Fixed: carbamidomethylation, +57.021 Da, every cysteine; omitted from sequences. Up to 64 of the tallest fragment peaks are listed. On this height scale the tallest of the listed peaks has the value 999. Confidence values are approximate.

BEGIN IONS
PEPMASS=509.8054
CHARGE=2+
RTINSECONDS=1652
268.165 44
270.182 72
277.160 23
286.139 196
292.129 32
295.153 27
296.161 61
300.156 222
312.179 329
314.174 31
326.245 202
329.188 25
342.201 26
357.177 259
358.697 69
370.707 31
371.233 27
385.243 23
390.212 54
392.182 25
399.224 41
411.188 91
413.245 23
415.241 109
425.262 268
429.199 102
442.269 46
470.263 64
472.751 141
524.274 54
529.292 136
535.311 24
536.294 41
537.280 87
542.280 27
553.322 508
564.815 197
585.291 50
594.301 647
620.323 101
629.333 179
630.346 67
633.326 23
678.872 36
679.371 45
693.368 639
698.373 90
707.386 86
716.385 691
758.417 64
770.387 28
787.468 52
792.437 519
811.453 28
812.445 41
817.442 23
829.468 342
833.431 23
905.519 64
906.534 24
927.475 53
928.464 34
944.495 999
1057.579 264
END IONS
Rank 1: LLVVGFASGR (confidence 99%)
Formula: C47H79N13O12; Calculated mass: 1017.5971 Da; Mass error: -0.9 ppm; Explained intensity: 25%; Bonds covered: 7 of 9; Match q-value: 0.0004; Species: Myxococcus xanthus; Observed mass: 1017.596 Da
Ions assigned: 326.245 b3; 390.212 y4; 537.280 y5; 594.301 y6; 693.368 y7; 787.468 b8; 792.437 y8; 905.519 y9
Likely interfering peptide: LGVEAIDLYQIHR/3 at m/z 509.62, with 270.182 b3; 312.179 y2; 399.224 b4; 425.262 y3; 470.263 b5; 553.322 y4; 698.373 b7; 716.385 y5; 811.453 b8; 829.468 y6; 944.495 y7; 1057.579 y8

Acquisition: The sample was prepared from Myxococcus xanthus DK 1622. Conditions of this sample: strain: DK1622 background; material: cells. For digestion, trypsin was used. Mass spectrometer: Orbitrap Exploris 480. Fragmentation method: HCD.